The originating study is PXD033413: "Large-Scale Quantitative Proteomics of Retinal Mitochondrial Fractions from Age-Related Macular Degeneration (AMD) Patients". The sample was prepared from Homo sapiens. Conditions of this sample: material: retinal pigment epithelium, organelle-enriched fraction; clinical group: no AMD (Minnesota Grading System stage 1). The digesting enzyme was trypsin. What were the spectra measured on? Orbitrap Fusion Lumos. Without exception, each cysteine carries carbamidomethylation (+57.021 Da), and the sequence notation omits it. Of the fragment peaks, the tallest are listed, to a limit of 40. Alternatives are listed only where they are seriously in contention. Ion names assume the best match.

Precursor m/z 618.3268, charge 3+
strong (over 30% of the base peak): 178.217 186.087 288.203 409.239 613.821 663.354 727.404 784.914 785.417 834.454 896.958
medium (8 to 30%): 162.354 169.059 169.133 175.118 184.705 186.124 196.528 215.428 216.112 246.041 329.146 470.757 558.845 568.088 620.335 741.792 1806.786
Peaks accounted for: y1 +R = 175.118 | y2 +I = 288.203 | y6^2+ = 409.239 | y9^2+ +FFD = 613.821 | y10^2+ +V = 663.354 | y11^2+ +K = 727.404 | y12^2+ +D = 784.914 | y13^2+ +V = 834.454 | b2 +AN = 186.087 | b2-NH3 = 169.059 | internal NVD = 329.146 | y12^2+ isotope = 785.417
Peptide candidates:
  ANVDKVFFDLMREIR 0.99
Modified residues: none
Calculated monoisotopic mass: 1851.9665 Da
Mass error: -4.3 ppm
Intensity explained: 67%
Backbone bonds with an ion: 8 of 14
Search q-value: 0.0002
Precursor neutral mass: 1851.959 Da